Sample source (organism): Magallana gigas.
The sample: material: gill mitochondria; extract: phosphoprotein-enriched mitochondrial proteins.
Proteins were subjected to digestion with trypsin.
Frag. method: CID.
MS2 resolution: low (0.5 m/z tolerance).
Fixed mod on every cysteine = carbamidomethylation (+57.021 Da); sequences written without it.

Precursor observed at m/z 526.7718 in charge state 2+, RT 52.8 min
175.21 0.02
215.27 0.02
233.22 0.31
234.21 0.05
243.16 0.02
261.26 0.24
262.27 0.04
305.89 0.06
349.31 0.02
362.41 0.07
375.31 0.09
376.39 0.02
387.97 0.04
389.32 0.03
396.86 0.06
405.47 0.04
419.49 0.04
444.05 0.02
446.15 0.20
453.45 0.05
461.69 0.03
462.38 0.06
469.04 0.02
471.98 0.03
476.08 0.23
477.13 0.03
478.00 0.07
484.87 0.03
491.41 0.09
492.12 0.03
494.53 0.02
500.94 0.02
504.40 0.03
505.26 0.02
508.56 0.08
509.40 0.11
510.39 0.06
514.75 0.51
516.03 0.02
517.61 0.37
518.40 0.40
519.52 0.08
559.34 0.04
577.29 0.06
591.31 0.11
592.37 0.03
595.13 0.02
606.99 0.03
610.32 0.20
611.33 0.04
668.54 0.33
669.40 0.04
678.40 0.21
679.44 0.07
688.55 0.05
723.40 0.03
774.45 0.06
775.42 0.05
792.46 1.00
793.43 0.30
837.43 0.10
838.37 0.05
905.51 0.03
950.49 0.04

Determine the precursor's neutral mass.
Result 1051.529 Da; calc: (m/z − 1.00728) × 2.

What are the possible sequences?
FLNSDSTLR
ID confidence: firm

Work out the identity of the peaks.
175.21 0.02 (y1)
215.27 0.02 (unassigned)
233.22 0.31 (a2)
234.21 0.05 (unassigned)
243.16 0.02 (b2-H2O)
261.26 0.24 (b2)
262.27 0.04 (unassigned)
305.89 0.06 (unassigned)
349.31 0.02 (unassigned)
362.41 0.07 (unassigned)
375.31 0.09 (b3)
376.39 0.02 (b3 M+1)
387.97 0.04 (unassigned)
389.32 0.03 (y3)
396.86 0.06 (unassigned)
405.47 0.04 (unassigned)
419.49 0.04 (unassigned)
444.05 0.02 (unassigned)
446.15 0.20 (unassigned)
453.45 0.05 (unassigned)
461.69 0.03 (unassigned)
462.38 0.06 (b4)
469.04 0.02 (unassigned)
471.98 0.03 (unassigned)
476.08 0.23 (unassigned)
477.13 0.03 (unassigned)
478.00 0.07 (unassigned)
484.87 0.03 (unassigned)
491.41 0.09 (unassigned)
492.12 0.03 (unassigned)
494.53 0.02 (unassigned)
500.94 0.02 (unassigned)
504.40 0.03 (unassigned)
505.26 0.02 (unassigned)
508.56 0.08 (unassigned)
509.40 0.11 (unassigned)
510.39 0.06 (unassigned)
514.75 0.51 (unassigned)
516.03 0.02 (unassigned)
517.61 0.37 (parent-H2O++)
518.40 0.40 (unassigned)
519.52 0.08 (unassigned)
559.34 0.04 (b5-H2O)
577.29 0.06 (b5)
591.31 0.11 (y5)
592.37 0.03 (y5 M+1)
595.13 0.02 (unassigned)
606.99 0.03 (unassigned)
610.32 0.20 (unassigned)
611.33 0.04 (unassigned)
668.54 0.33 (unassigned)
669.40 0.04 (unassigned)
678.40 0.21 (y6)
679.44 0.07 (y6 M+1)
688.55 0.05 (unassigned)
723.40 0.03 (unassigned)
774.45 0.06 (y7-H2O)
775.42 0.05 (unassigned)
792.46 1.00 (y7)
793.43 0.30 (y7 M+1)
837.43 0.10 (unassigned)
838.37 0.05 (unassigned)
905.51 0.03 (y8)
950.49 0.04 (unassigned)

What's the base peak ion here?
What appears at m/z 792.46 is y7, namely the last 7 residues (NSDSTLR), charge 1+.

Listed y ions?
y1, y3, y5, y6, y7 and y8.